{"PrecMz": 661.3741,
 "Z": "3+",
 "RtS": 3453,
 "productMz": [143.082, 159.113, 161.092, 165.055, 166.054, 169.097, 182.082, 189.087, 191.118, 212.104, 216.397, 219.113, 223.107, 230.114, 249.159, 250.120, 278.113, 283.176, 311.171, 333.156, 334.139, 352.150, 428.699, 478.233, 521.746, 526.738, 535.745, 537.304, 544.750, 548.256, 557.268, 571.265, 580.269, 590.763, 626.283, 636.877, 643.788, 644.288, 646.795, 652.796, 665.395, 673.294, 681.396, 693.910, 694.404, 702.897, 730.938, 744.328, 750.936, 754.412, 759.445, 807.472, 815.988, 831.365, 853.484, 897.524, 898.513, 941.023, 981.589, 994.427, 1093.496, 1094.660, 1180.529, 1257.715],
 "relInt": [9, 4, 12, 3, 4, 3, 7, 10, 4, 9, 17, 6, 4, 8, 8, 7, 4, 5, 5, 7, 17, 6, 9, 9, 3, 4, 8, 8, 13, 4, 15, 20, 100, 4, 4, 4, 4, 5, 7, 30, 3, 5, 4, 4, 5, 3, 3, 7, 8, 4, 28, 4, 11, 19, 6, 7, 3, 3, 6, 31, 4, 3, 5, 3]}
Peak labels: y4+ 537.304, y5+ +K 665.395, y11++ 681.396, y12++ +V 730.938, y13++ +G 759.445, y14++ +L 815.988, y15++ +Y 897.524, y16++ +S 941.023, b2+ +TS 189.087, b3+ +Y 352.150, y13-NH3++ 750.936, y14-NH3++ 807.472, b3-H2O+ 334.139, a2+ 161.092
Interpretation: TSYLGVVNRDVLKKYNL
Match confidence: 99%
Molecular formula: C90H148N24O26; Calculated monoisotopic mass: 1981.0997 Da; Backbone bonds with an ion: 8 of 16; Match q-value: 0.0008; Protein: D-3-phosphoglycerate dehydrogenase (HERILL_LOCUS3331, A0A7R8UG15); Position in protein: 317-333; Protein's organism: Hermetia illucens; Order taken from the database: V7-L12, K14-L17

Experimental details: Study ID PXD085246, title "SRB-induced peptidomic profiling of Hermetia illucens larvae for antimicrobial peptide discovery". organism=Hermetia illucens. The study looks for antimicrobial peptides that black soldier fly larvae make when challenged with the sulfate-reducing bacterium Desulfovibrio vulgaris. Fifth-instar larvae injected with D. vulgaris were compared with untreated control larvae by peptidomics, and upregulated peptides were screened as antimicrobial candidates. Sample details: material: whole larvae; time: fifth-instar larvae, 24 h after challenge; treatment: untreated control; extract: 8 M urea lysate, ultrafiltration filtrate (peptides). These peptides were analyzed without prior protease digestion. For these measurements the instrument was Q Exactive HF-X and fragmentation was done by HCD.